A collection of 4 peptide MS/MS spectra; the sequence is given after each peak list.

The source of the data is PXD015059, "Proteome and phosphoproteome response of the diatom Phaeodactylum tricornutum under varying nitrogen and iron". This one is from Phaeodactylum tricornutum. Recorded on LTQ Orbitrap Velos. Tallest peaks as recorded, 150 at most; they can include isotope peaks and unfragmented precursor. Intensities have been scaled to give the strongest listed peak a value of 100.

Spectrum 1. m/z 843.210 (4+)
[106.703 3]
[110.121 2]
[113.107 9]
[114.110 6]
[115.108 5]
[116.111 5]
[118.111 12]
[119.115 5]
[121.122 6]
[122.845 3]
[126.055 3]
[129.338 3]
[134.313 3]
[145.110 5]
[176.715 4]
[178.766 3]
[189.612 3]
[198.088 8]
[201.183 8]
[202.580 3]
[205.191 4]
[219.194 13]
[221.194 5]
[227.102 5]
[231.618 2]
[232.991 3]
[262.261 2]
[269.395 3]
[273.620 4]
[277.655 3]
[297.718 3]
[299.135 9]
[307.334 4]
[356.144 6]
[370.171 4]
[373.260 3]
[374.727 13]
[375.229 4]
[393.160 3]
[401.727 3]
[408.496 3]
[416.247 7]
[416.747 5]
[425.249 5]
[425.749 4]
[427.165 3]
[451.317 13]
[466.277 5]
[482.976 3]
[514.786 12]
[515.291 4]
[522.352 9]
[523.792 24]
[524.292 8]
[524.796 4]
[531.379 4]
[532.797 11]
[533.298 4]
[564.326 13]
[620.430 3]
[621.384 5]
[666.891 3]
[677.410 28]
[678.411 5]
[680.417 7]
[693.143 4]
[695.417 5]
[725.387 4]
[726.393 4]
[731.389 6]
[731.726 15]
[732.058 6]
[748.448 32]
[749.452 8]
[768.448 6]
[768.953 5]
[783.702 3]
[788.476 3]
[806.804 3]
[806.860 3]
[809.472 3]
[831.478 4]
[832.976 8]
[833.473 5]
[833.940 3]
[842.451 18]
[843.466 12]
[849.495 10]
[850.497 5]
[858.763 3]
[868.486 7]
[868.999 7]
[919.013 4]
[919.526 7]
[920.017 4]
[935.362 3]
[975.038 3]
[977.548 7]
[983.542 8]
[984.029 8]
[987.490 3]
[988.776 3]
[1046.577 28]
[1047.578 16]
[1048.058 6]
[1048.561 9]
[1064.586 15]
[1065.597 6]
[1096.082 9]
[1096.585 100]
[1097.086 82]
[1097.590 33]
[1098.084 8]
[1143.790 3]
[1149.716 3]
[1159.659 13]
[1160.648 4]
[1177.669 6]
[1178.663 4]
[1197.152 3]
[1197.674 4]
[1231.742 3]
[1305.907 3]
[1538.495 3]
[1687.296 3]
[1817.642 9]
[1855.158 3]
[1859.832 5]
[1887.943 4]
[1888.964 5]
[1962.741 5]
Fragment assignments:
113.107: tag reporter
114.110: tag reporter
115.108: tag reporter
116.111: tag reporter
118.111: tag reporter
119.115: tag reporter
121.122: tag reporter
227.102: internal-PE
356.144: internal-PEE
451.317: y1
522.352: y2
564.326: b3
621.384: y6++
677.410: b4
678.411: b4 isotope
680.417: y4
731.389: y14+++
731.726: y14+++ isotope
732.058: y14+++ 2nd isotope
748.448: b5
749.452: b5 isotope
768.448: y8++
768.953: y8++ isotope
809.472: y5
831.478: b6-H2O
832.976: y9++
833.473: y9++ isotope
849.495: b6
850.497: b6 isotope
868.486: y10++
868.999: y10++ isotope
919.013: y11++
919.526: y11++ isotope
920.017: y11++ 2nd isotope
975.038: y12-NH3++
977.548: b7
983.542: y12++
984.029: y12++ isotope
1046.577: b8-H2O
1047.578: b8-H2O isotope
1048.058: y13++
1048.561: y13++ isotope
1064.586: b8
1065.597: b8 isotope
1096.585: y14++
1097.086: y14++ isotope
1097.590: y14++ 2nd isotope
1098.084: y14++ 3rd isotope
1159.659: b9-H2O
1160.648: b9-NH3
1177.669: b9
1178.663: b9 isotope
Candidates, best first:
- [+304.2054]-TSAIATQSIPEETAEFFK[+304.2054]ESAAK[+304.2054] at M+1 - firm

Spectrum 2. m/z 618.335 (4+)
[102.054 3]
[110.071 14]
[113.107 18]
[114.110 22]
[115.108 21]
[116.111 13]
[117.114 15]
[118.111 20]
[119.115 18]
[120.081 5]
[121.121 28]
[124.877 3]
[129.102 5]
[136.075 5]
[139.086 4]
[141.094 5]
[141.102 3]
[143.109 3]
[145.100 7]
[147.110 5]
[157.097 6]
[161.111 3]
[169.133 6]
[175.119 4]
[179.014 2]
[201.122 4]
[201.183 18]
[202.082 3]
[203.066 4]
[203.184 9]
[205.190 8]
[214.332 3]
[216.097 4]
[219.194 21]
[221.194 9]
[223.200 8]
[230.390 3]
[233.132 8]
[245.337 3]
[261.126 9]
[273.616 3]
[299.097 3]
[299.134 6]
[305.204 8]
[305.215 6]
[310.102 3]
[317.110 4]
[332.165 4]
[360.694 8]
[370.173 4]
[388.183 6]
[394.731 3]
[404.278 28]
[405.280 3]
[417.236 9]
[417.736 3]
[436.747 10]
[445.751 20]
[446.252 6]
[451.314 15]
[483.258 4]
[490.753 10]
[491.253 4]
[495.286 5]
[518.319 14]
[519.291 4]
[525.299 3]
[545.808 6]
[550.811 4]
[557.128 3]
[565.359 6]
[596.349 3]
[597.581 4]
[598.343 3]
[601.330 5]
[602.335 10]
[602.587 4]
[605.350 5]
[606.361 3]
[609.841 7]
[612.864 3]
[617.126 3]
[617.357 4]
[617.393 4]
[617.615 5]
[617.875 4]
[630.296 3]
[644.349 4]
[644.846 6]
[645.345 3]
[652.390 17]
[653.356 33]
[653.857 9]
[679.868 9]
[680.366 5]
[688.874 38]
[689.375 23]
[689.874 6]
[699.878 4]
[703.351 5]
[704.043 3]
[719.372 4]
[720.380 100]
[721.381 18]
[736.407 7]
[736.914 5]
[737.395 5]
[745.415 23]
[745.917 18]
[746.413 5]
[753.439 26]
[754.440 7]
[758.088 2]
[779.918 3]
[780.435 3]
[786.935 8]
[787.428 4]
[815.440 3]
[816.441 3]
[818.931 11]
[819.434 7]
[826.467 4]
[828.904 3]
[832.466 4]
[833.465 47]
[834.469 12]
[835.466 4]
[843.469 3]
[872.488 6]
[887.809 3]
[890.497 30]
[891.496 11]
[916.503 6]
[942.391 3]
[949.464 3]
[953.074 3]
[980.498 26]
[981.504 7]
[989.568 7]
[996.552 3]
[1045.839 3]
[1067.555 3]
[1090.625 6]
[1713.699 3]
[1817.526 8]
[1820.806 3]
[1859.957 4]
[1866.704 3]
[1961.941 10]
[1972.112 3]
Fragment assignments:
110.071: immonium H
113.107: tag reporter
114.110: tag reporter
115.108: tag reporter
116.111: tag reporter
117.114: tag reporter
118.111: tag reporter
119.115: tag reporter
121.121: tag reporter
201.122: internal-TV
202.082: internal-NS
203.066: internal-SD
216.097: internal-SQ
233.132: internal-LM[+15.9949]-CO
261.126: internal-LM[+15.9949]
299.097: internal-NSD-H2O
305.215: whole tag
317.110: internal-NSD
332.165: internal-M[+15.9949]LA
388.183: internal-ASQT
404.278: b1
405.280: b1 isotope
436.747: y5-H2O++
445.751: y5++
446.252: y5++ isotope
451.314: y1
495.286: y6++
518.319: b2
545.808: y7++
565.359: y2
601.330: y8-NH3++
605.350: b3
606.361: b3 isotope
609.841: y8++
644.349: y9-H2O++
644.846: y9-NH3++
645.345: y9-NH3++ isotope
652.390: y3
653.356: y9++
653.857: y9++ isotope
679.868: y10-H2O++
680.366: y10-H2O++ isotope
688.874: y10++
689.375: y10++ isotope
689.874: y10++ 2nd isotope
703.351: b4-NH3
720.380: b4
721.381: b4 isotope
736.407: y4-NH3
745.415: y11++
745.917: y11++ isotope
746.413: y11++ 2nd isotope
753.439: y4
754.440: y4 isotope
786.935: y12-CH4SO++
787.428: y12-CH4SO++ isotope
816.441: b5-NH3
818.931: y12++
819.434: y12++ isotope
833.465: b5
834.469: b5 isotope
835.466: b5 2nd isotope
872.488: y5-H2O
890.497: y5
891.496: y5 isotope
916.503: b6-CH4SO
980.498: b6
981.504: b6 isotope
989.568: y6
Candidates, best first:
- [+304.2054]-VNSDLM[+15.9949]LASQTVHTSNK[+304.2054] at M+1 - firm

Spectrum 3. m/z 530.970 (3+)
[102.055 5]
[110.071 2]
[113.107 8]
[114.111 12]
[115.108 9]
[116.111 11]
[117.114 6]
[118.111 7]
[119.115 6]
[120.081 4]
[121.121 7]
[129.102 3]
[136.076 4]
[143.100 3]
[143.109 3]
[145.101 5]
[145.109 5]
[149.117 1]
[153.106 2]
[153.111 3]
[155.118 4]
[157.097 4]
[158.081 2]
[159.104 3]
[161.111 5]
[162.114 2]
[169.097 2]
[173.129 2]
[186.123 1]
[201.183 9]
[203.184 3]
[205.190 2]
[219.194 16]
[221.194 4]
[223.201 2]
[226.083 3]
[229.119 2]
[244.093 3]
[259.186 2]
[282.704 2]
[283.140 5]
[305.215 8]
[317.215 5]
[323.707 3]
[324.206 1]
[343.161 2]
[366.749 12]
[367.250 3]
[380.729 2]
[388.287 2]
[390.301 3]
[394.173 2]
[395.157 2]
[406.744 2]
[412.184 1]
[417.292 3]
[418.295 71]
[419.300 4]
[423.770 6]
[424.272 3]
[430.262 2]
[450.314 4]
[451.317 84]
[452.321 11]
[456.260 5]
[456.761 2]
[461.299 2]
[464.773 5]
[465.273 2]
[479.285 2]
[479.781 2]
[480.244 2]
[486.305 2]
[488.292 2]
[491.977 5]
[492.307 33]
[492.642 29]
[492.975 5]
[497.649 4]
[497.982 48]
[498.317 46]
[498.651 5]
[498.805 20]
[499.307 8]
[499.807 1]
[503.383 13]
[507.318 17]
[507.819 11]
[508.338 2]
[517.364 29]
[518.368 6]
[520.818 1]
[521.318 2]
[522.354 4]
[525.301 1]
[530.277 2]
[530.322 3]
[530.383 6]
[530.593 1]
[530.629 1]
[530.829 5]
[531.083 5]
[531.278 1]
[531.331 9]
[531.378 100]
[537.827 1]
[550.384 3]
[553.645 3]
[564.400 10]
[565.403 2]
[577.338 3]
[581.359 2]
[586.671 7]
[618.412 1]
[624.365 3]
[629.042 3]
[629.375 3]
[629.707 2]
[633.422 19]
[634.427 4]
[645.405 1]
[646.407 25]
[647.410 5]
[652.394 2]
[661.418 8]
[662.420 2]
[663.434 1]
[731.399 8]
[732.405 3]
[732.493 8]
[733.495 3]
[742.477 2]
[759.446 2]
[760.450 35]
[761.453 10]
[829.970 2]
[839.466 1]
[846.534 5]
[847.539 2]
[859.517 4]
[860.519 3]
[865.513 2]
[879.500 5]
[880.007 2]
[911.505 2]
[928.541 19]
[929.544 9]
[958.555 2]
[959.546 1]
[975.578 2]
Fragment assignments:
102.055: immonium E
113.107: tag reporter
114.111: tag reporter
115.108: tag reporter
116.111: tag reporter
117.114: tag reporter
118.111: tag reporter
119.115: tag reporter
121.121: tag reporter
226.083: internal-EN-H2O
229.119: internal-VE
244.093: internal-EN
282.704: y2++
305.215: whole tag
317.215: y3-H3PO4++
343.161: internal-VEN
366.749: y4-H3PO4++
367.250: y4-H3PO4++ isotope
390.301: a1
418.295: b1
419.300: b1 isotope
423.770: y5-H3PO4++
424.272: y5-H3PO4++ isotope
451.317: y1
452.321: y1 isotope
488.292: y6-H3PO4++
497.982: parent-H3PO4+++
498.317: parent-H3PO4+++ isotope
498.651: parent-H3PO4+++ 2nd isotope
517.364: b2
518.368: b2 isotope
537.827: y7-H3PO4++
564.400: y2
565.403: y2 isotope
618.412: a3
633.422: y3-H3PO4
634.427: y3-H3PO4 isotope
646.407: b3
647.410: b3 isotope
731.399: y3
732.405: y3 isotope
732.493: y4-H3PO4
733.495: y4-H3PO4 isotope
760.450: b4
761.453: b4 isotope
846.534: y5-H3PO4
847.539: y5-H3PO4 isotope
859.517: b5
860.519: b5 isotope
928.541: b6-H3PO4
929.544: b6-H3PO4 isotope
975.578: y6-H3PO4
Candidates, best first:
- [+304.2054]-LVENVS[+79.9663]IK[+304.2054] at M+1 - firm

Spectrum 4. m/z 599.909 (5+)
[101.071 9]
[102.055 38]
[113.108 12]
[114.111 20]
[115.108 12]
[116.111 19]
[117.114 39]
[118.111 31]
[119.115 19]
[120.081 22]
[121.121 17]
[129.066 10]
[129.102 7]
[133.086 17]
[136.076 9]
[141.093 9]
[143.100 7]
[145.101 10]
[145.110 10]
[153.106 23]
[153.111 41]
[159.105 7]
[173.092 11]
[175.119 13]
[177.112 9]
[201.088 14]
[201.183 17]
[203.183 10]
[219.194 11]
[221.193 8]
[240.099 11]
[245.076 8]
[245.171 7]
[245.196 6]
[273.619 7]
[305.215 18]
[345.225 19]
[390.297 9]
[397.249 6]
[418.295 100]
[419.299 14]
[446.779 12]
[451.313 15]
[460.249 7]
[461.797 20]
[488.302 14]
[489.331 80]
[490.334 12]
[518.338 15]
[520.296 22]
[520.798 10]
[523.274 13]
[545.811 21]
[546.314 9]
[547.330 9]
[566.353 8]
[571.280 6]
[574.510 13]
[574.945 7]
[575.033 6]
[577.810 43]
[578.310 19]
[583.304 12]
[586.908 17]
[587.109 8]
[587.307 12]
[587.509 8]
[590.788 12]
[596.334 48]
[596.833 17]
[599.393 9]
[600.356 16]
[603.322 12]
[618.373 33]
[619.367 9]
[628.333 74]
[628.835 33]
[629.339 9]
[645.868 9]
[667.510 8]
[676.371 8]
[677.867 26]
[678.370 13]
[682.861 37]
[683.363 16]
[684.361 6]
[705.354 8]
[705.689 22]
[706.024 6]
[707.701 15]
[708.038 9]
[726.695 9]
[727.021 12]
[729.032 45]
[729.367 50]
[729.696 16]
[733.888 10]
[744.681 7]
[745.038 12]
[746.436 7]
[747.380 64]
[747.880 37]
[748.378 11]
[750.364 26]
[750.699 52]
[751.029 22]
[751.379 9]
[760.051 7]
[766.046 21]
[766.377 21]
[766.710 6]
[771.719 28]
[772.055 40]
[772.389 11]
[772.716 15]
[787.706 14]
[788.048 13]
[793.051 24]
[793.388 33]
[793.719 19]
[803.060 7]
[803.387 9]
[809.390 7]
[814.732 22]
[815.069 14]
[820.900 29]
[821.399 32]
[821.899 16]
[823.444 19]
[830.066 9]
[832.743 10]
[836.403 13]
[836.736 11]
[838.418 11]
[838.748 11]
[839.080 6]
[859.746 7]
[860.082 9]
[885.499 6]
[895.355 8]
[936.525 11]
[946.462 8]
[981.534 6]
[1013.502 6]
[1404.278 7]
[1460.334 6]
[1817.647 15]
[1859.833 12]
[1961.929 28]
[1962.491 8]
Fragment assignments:
101.071: immonium Q
102.055: immonium E
113.108: tag reporter
114.111: tag reporter
115.108: tag reporter
116.111: tag reporter
117.114: tag reporter
118.111: tag reporter
119.115: tag reporter
121.121: tag reporter
175.119: y1
305.215: whole tag
345.225: y3
390.297: a1
418.295: b1
419.299: b1 isotope
446.779: y5++
460.249: y4
488.302: y6-CH4SO++
489.331: b2
490.334: b2 isotope
520.296: y6++
520.798: y6++ isotope
545.811: y7-CH4SO++
546.314: y7-CH4SO++ isotope
577.810: y7++
578.310: y7++ isotope
586.908: parent-CH4SO^5
587.109: parent-CH4SO^5 isotope
587.307: parent-CH4SO^5 2nd isotope
587.509: parent-CH4SO^5 3rd isotope
596.334: y8-CH4SO++
596.833: y8-CH4SO++ isotope
618.373: b3
619.367: b3 isotope
628.333: y8++
628.835: y8++ isotope
629.339: y8++ 2nd isotope
645.868: y9-CH4SO++
677.867: y9++
678.370: y9++ isotope
682.861: b9++
683.363: b9++ isotope
726.695: y15+++
727.021: y15+++ isotope
746.436: b4
747.380: b10++
747.880: b10++ isotope
748.378: b10++ 2nd isotope
750.364: y16+++
750.699: y16+++ isotope
751.029: y16+++ 2nd isotope
751.379: y10++
793.051: y17+++
793.388: y17+++ isotope
793.719: y17+++ 2nd isotope
820.900: b11++
821.399: b11++ isotope
821.899: b11++ 2nd isotope
859.746: y19+++
860.082: y19+++ isotope
Candidates, best first:
- [+304.2054]-LAEQAERFDEM[+15.9949]VTDM[+15.9949]K[+304.2054]DVAR at M+1 - firm